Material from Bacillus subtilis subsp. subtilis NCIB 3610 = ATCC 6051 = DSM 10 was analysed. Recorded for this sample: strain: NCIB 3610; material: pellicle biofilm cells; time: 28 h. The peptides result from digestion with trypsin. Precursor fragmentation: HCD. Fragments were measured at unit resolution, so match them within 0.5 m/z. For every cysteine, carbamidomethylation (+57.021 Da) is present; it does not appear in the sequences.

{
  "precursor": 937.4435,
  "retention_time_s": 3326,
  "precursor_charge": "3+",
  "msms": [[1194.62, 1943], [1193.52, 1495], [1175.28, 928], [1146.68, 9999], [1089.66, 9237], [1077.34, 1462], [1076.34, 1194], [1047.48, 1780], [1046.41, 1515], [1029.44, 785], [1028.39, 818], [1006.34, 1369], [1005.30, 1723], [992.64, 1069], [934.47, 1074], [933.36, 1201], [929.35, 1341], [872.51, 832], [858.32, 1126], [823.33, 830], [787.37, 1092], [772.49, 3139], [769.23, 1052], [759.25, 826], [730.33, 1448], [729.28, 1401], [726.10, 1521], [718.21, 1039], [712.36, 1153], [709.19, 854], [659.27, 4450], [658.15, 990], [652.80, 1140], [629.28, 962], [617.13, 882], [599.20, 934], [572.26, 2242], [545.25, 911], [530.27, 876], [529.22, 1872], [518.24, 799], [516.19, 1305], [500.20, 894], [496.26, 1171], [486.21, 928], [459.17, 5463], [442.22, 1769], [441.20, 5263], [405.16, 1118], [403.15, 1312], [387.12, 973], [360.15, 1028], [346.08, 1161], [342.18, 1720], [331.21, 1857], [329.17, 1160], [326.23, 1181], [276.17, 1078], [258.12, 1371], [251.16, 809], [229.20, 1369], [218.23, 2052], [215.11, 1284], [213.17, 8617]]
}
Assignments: 529.22 -> y4+, 658.15 -> y5+, 729.28 -> y6+, 858.32 -> y7+, 1005.30 -> y8+, 1076.34 -> y9+, 1146.68 -> y19++, 933.36 -> b7+, 1046.41 -> b8+, 1193.52 -> b9+, 726.10 -> b11++, 215.11 -> a2+, 530.27 -> y4+ M+1, 1006.34 -> y8+ M+1
Plausible peptides:
1. ELEFREELFQEVGQAFEAEHNMK, probability 99%
Modified residues: none
Calculated monoisotopic mass: 2809.3017 Da
Matched intensity: 24%
Bond coverage: 11 of 22
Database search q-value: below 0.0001
Source protein: SPbeta prophage-derived aminoglycoside N(3')-acetyltransferase-like protein YokD (yokD, O32003)
Location: 215-237
Species: Bacillus subtilis
Order taken from the database: E1-F4, R5-E7, Q10-E11, V12-Q14, H20-K23